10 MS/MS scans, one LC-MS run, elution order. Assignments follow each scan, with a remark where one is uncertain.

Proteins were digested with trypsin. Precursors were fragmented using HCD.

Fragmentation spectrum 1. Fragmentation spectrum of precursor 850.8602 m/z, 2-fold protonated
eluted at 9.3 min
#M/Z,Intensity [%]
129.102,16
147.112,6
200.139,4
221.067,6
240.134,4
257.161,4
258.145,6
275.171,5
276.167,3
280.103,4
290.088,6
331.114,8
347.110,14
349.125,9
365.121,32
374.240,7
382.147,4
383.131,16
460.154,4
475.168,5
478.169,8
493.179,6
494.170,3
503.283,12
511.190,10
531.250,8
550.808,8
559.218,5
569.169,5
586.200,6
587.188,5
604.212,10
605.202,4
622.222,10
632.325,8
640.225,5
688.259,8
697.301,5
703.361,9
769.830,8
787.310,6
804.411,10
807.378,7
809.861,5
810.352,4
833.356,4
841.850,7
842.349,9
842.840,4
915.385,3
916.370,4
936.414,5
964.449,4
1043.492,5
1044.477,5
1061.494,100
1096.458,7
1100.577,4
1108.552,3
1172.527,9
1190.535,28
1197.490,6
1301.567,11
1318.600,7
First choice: QVEM(ox)TC(cam)EGC(cam)SGAVTR
Reliability: 65%
Runners-up: other (35%)
Measured neutral mass: 1699.706 Da
Peaks accounted for:
842.349  prec-NH3++
841.850  prec-H2O++
807.378  y8
1096.458  y10
1197.490  y11
936.414  y9
200.139  a2
276.167  y2

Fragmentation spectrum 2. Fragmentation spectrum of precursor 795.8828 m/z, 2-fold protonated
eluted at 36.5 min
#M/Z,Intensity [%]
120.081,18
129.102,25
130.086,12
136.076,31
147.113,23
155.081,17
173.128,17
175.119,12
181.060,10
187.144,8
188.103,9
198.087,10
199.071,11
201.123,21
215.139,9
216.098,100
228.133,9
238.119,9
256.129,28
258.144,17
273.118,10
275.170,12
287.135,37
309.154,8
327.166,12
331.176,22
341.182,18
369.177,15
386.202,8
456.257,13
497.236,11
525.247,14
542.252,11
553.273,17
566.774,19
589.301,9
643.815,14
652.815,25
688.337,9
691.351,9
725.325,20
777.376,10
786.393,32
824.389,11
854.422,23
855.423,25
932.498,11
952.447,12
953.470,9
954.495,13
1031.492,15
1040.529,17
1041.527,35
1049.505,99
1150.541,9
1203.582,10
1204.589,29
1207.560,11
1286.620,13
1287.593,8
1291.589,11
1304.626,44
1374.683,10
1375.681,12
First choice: SQAPGTPGAVGDFGW(ox)K
Reliability: 75%
Runners-up: other (25%)
Measured neutral mass: 1589.751 Da
Peaks accounted for:
216.098  b2
1049.505  y10
1304.626  y13
287.135  b3
256.129  PGT internal
652.815  y13++
129.102  y1-H2O
147.113  y1
331.176  y2-H2O
725.325  y6
566.774  y11-H2O++
120.081  F immonium
553.273  y4
155.081  PG internal
1031.492  y10-H2O
525.247  y10++
643.815  y13-H2O++
1286.620  y13-H2O
130.086  y1-NH3
1375.681  y14
952.447  y9
327.166  APGT internal
542.252  b6
1207.560  y12
824.389  y7
199.071  b2-NH3
497.236  PGAVGD internal
198.087  b2-H2O
228.133  GAV internal
1150.541  y11
188.103  a2
238.119  PGT-H2O internal
688.337  y14++
1287.593  y13-NH3

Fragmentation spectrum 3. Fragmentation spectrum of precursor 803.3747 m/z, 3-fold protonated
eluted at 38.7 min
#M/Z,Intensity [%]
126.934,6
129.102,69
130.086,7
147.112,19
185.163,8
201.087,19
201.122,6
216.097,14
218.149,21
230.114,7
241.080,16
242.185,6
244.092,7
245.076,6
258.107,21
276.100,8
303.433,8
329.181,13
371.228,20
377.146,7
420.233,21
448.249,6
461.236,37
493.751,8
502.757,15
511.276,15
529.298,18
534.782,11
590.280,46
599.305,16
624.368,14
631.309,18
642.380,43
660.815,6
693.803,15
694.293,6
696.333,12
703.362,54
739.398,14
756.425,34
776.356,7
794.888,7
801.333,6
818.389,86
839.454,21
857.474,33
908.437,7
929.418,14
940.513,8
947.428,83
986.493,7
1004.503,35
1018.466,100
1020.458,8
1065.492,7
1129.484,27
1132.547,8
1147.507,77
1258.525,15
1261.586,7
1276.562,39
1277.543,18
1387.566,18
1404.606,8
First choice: KLEGTINTMQEEAEDVENEAR isolated at M+2
Reliability: 55%
Runners-up: KLEGTINTMQEEAEDVEN(deam)EAR isolated at M+1 (5%); other (40%)
Either deamidation, or the instrument picked a heavier isotope.
Measured neutral mass: 2407.102 Da (M+2 peak)
Peaks accounted for for the leading candidate:
642.380  b6
756.425  b7
857.474  b8
839.454  b8-H2O
420.233  b8-H2O++
371.228  b3
529.298  b5
739.398  b7-NH3
624.368  b6-H2O
329.181  TIN internal
242.185  b2

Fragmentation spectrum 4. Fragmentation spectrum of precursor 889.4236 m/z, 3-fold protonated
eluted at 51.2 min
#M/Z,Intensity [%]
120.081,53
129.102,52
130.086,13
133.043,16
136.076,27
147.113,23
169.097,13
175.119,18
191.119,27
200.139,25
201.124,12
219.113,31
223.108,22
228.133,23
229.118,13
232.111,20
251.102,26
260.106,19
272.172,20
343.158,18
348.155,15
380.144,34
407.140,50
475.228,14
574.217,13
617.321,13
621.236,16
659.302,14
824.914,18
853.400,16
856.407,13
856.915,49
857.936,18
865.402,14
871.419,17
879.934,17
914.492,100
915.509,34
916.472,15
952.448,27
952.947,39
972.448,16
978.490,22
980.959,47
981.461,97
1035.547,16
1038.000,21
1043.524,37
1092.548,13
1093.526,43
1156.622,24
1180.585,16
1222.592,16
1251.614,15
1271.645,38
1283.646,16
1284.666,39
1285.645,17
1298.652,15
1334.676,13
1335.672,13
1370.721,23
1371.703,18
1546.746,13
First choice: FAEENLGPTC(cam)GPANLDLC(cam)SDEVKK isolated at M+2
Reliability: 85%
Runners-up: other (15%)
Calculated mass: 2663.2207 Da; Backbone bonds with an ion: 9 of 23; Measured neutral mass: 2665.249 Da (M+2 peak)
Peaks accounted for:
981.461  y18++ isotope
120.081  F immonium
129.102  y1-H2O
980.959  y18++
1093.526  y9
952.947  y17++ isotope
219.113  b2
191.119  a2
952.448  y17++
147.113  y1
978.490  y8
133.043  C(cam) immonium
972.448  y18-NH3++
853.400  y15++
348.155  b3
865.402  y7
574.217  b5-NH3
130.086  y1-NH3

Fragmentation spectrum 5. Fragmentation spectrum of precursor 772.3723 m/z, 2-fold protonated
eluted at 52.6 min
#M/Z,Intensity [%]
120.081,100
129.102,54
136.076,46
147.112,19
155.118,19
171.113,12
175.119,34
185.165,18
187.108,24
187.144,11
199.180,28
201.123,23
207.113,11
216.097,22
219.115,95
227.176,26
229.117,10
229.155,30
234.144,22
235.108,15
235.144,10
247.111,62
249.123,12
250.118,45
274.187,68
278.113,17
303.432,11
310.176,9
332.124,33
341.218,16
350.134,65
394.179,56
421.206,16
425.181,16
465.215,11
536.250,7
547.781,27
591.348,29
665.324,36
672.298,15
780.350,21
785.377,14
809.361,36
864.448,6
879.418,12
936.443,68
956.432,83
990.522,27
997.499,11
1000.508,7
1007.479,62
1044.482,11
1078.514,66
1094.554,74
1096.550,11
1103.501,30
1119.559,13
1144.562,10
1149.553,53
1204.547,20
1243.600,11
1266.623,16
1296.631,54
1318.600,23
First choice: FSDVPC(cam)TIEAIYK isolated at M+1
Reliability: 90%
Calculated mass: 1541.7436 Da; Backbone bonds with an ion: 6 of 12; Measured neutral mass: 1542.730 Da (M+1 peak)
Peaks accounted for:
120.081  F immonium
1094.554  y9
350.134  b3
129.102  y1-H2O
136.076  Y immonium
332.124  b3-H2O
547.781  y9++
147.112  y1
672.298  PC(cam)TIEA internal
235.108  b2
207.113  a2
997.499  y8
310.176  y2

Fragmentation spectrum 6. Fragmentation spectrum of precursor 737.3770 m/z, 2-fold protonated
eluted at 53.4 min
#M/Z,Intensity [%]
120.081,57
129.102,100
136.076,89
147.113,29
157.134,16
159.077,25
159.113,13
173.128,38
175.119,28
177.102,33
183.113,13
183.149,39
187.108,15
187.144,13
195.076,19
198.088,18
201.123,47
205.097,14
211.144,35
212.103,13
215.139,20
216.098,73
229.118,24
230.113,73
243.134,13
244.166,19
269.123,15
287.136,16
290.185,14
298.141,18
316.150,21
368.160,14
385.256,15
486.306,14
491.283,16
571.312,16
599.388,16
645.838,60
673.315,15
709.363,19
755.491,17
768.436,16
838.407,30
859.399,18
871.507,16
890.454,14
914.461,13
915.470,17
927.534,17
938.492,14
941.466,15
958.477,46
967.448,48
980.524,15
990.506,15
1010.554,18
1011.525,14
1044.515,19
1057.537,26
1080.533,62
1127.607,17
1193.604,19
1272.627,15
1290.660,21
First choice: VTDLEM(ox)YLTAATK isolated at M+2
Reliability: 65%
Runners-up: other (35%)
Measured neutral mass: 1472.739 Da (M+2 peak)
Peaks accounted for:
129.102  y1-H2O
136.076  Y immonium
201.123  b2
173.128  a2
147.113  y1
316.150  b3
298.141  b3-H2O
915.470  y8 isotope
491.283  y5
914.461  y8
183.113  b2-H2O

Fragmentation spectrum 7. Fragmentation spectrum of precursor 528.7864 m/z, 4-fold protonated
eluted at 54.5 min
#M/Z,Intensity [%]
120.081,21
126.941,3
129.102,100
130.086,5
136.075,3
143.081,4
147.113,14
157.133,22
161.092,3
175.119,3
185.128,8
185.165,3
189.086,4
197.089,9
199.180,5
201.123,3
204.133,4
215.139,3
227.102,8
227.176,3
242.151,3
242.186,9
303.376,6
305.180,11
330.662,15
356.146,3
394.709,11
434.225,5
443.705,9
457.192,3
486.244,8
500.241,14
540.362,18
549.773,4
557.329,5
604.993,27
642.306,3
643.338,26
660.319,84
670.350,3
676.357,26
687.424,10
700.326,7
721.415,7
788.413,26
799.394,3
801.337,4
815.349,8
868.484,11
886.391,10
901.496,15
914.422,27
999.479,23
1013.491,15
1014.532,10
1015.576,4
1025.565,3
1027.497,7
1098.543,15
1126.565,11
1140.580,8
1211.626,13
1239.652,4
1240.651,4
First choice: no peptide assigned
Measured neutral mass: 2111.116 Da

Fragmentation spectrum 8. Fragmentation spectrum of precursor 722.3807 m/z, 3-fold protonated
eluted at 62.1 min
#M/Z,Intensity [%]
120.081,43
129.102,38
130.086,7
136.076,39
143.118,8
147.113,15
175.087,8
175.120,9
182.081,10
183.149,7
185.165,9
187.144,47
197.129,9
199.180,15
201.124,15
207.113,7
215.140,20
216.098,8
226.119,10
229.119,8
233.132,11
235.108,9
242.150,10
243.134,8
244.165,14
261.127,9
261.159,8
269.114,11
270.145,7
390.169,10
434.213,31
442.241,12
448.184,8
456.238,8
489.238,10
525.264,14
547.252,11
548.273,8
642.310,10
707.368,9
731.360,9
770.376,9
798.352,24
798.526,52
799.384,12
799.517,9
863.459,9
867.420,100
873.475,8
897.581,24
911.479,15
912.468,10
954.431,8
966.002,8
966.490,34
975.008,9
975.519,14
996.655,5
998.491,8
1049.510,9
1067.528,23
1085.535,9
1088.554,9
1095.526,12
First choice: AASHNLGFISSIVPQSSSAYK isolated at M+1
Reliability: 90%
Calculated mass: 2163.0960 Da; Backbone bonds with an ion: 7 of 20; Measured neutral mass: 2164.120 Da (M+1 peak)
Peaks accounted for:
867.420  y8
120.081  F immonium
136.076  Y immonium
129.102  y1-H2O
966.490  y9
434.213  y8++
1067.528  b11-H2O
147.113  y1
911.479  b9
642.310  y6
770.376  y7
1085.535  b11
175.087  b4-H2O++
456.238  b9++
130.086  y1-NH3

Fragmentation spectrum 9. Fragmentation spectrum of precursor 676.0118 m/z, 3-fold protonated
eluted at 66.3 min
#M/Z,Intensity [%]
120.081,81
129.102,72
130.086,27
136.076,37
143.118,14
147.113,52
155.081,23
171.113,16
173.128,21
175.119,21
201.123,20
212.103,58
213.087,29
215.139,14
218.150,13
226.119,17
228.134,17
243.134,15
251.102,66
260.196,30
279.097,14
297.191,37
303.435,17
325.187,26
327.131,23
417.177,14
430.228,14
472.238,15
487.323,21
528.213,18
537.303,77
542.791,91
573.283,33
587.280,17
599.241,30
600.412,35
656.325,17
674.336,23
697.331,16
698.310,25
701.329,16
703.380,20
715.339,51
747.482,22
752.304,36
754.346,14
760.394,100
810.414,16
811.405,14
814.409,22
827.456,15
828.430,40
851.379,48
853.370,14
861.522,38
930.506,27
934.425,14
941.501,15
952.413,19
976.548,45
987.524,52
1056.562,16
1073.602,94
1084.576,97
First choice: DYTKEDVTPN(deam)NFLNILK isolated at M+1
Reliability: 80%
Runners-up: DYTKEDVTPNN(deam)FLNILK isolated at M+1 (5%)
Measured neutral mass: 2025.014 Da (M+1 peak)
Peaks accounted for for the leading candidate:
1073.602  y9
120.081  F immonium
537.303  y9++
129.102  y1-H2O
251.102  a2
147.113  y1
851.379  b7
976.548  y8
861.522  y7
136.076  Y immonium
752.304  b6
600.412  y5
260.196  y2
130.086  y1-NH3
327.131  PN(deam)N internal
747.482  y6
487.323  y4
952.413  b8
587.280  PN(deam)NFL internal
701.329  PN(deam)NFLN internal
1056.562  y9-NH3
472.238  KEDV internal
934.425  b8-H2O
279.097  b2

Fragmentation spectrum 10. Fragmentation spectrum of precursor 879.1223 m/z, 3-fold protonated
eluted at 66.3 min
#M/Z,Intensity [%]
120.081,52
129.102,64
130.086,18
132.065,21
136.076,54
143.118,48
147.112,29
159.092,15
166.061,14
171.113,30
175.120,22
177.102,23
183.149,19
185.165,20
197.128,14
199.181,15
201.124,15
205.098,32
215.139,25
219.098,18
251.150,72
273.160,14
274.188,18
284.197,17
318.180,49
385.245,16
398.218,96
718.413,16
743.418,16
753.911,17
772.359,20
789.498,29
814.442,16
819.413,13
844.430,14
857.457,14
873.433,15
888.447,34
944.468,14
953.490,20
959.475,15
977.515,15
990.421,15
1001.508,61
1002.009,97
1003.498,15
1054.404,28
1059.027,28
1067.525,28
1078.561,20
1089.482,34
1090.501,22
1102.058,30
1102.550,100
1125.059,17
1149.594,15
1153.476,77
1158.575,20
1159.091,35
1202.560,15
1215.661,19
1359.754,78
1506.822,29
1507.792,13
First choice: GFLLSNPSTEEIDKTLSQAQEVAR isolated at M+2
Reliability: 55%
Runners-up: GFLLSN(deam)PSTEEIDKTLSQAQEVAR isolated at M+1 (15%); other (30%)
Either deamidation, or the instrument picked a heavier isotope.
Measured neutral mass: 2634.345 Da (M+2 peak)
Peaks accounted for for the leading candidate:
1102.550  y20++ isotope
1002.009  y18++ isotope
1001.508  y18++
120.081  F immonium
318.180  b3
888.447  y8
205.098  b2
1102.058  y20++
177.102  a2
175.120  y1
1158.575  y21++
1149.594  y21-H2O++
944.468  y17-NH3++